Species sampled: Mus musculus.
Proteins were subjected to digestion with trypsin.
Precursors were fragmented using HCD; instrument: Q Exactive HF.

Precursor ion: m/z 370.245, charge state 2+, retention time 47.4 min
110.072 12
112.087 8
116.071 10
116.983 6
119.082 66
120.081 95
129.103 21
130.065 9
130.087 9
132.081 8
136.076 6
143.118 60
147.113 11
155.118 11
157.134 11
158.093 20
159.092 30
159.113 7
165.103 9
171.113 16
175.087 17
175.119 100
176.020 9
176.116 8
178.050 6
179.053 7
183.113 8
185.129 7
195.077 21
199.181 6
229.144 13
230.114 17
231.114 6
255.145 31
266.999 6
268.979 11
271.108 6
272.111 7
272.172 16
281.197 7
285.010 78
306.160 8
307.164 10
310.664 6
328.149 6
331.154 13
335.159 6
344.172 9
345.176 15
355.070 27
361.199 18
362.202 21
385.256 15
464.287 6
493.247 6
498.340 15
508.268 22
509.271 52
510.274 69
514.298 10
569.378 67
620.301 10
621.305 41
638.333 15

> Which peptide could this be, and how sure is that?
1. AVAIIPR (prob. 0.98)

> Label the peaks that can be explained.
ion	m/z
y1	175.119
y5	569.378
a2	143.118
y2-NH3	255.145
y1-NH3	158.093
b2	171.113
y2	272.172
y3	385.256
y4	498.340
imm. R-NH3	112.087

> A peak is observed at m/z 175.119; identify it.
m/z 175.119 is identified as y1, representing the last residue (R), charge 1+.

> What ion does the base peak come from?
What appears at m/z 175.119 is y1, namely the last residue (R), charge 1+.

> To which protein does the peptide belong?
Radial spoke head protein 9 homolog (Rsph9, Q9D9V4), residues 150 to 156.